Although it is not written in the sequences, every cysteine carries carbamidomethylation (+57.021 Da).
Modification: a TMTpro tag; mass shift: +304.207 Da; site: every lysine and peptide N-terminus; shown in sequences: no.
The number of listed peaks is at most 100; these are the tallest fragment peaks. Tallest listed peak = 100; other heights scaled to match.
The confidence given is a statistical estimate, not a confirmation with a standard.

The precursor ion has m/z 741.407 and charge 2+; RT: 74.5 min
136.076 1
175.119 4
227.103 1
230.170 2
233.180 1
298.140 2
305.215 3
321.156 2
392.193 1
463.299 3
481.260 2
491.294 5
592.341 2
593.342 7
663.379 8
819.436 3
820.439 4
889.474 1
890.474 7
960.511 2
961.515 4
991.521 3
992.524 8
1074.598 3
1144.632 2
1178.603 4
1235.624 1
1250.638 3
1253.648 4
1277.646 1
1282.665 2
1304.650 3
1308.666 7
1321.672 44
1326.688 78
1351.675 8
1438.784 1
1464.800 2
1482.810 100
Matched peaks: 175.119: y1 +R; 593.342: y5; 819.436: y7 +PE; 890.474: y8 +A; 991.521: y9 +T; 491.294: b1 +W; 592.341: b2 +T; 663.379: b3 +A; 889.474: b5 +PE; 960.511: b6 +A; 1144.632: b8 +IA; 321.156: y2-NH3; 392.193: y3-NH3; 463.299: a1; 136.076: imm(Y); 305.215: cleaved tag
Best match: WTAPEAIAYR
Posterior probability: 0.99
Competing matches: none found
PTMs: only the fixed ones; Share of listed intensity explained: 16%; Bond coverage: 7 of 9; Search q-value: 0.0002; Neutral mass: 1480.799 Da

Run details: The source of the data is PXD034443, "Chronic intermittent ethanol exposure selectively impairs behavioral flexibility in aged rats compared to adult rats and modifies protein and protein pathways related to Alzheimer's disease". The analysed material came from Rattus norvegicus. Sample details: material: hippocampus; time: young adult (8 weeks old at start); tmt mix: ethanol gavage and water gavage rats; fraction: 6. The digesting enzyme was trypsin. Instrument of acquisition: Q Exactive HF.